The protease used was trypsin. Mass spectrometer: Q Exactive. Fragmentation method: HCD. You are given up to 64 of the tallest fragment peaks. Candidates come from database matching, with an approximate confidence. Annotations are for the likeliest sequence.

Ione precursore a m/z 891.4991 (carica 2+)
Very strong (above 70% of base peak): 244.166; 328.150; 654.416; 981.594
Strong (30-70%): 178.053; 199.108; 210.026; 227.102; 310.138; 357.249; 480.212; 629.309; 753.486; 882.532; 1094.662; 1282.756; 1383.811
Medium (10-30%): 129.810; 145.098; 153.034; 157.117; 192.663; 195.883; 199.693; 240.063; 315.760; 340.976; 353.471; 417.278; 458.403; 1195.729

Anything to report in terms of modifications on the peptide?
None to report.

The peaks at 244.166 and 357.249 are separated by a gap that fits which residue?
Taking the difference yields 113.083, in agreement with leucine or isoleucine (L/I), residue mass 113.084.

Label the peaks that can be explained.
244.166 is y2, 357.249 is y3, 654.416 is y6, 753.486 is y7, 882.532 is y8, 981.594 is y9, 1195.729 is y11, 1282.756 is y12, 1383.811 is y13, 145.098 is a2, 199.108 is internal PT, 227.102 is internal PE, 310.138 is internal PET-H2O, 328.150 is internal PET, 629.309 is internal PETSTI

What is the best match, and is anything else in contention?
TAPETSTIVEVPTVLPK, 0.99

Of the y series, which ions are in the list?
y2, y3, y6, y7, y8, y9, y11, y12 and y13.

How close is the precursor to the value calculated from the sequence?
By calculation the m/z is 891.4984, which means an error of +0.8 ppm.